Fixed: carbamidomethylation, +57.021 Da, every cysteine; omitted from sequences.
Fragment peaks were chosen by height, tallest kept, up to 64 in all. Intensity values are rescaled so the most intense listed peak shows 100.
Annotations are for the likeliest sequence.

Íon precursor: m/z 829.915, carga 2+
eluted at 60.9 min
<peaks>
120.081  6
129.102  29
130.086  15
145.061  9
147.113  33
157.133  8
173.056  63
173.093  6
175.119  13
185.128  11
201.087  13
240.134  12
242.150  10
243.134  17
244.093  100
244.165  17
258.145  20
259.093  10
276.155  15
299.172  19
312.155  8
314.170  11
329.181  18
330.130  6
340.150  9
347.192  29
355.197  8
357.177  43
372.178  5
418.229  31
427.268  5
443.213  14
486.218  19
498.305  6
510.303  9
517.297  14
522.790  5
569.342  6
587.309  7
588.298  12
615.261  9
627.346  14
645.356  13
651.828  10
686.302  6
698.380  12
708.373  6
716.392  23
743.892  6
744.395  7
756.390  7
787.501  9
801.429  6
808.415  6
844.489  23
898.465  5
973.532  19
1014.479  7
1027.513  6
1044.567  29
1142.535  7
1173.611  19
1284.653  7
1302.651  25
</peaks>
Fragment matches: y1 +K at 147.11; y2 +E at 276.16; y3 +A at 347.19; y4 +A at 418.23; y5 +V at 517.30; y6 +Q at 645.36; y7 +A at 716.39; y8 +K at 844.49; y9 +E at 973.53; y10 +A at 1044.57; y10²⁺ at 522.79; y11 +E at 1173.61; y11²⁺ at 587.31; y12 +E at 1302.65; y12²⁺ at 651.83; y13²⁺ +L at 708.37; y14²⁺ +A at 743.89; b1 +(carb)-E at 173.06; b2 +A at 244.09; b3 +L at 357.18; b4 +E at 486.22; b5 +E at 615.26; b6 +A at 686.30; b9 +EKA at 1014.48; b10 +Q at 1142.54; y1-H2O at 129.10; y1-NH3 at 130.09; y2-H2O at 258.15; y6-H2O at 627.35; y7-H2O at 698.38; y12-H2O at 1284.65; a1 at 145.06; a3 at 329.18; int AL-CO at 157.13; int EA-CO at 173.09; int AL at 185.13; int EA at 201.09; int VAA at 242.15; int LE at 243.13; int EE at 259.09; int AQV at 299.17; int ALE at 314.17; int EEA at 330.13; int LEE at 372.18; int KAQV at 427.27; int ALEE at 443.21; y14²⁺ M+1 at 744.40
Plausible peptides:
1) (carb)-EALEEAEKAQVAAEK 99%
Modified residues: carbamylation on the N-terminus
Molecular formula: C69H115N19O28
Calculated monoisotopic mass: 1657.8159 Da
From protein: Laminin subunit beta-1 (LAMB1, P07942)
Protein positions: 1597-1611
Residues the ladder does not order: none

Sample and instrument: The sample is from Homo sapiens. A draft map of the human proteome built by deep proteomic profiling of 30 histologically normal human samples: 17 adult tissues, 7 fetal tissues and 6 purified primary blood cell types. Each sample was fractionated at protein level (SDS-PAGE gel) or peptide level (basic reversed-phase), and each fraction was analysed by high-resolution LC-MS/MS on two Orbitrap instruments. Peptides were generated by digestion with trypsin. Precursors were fragmented using HCD.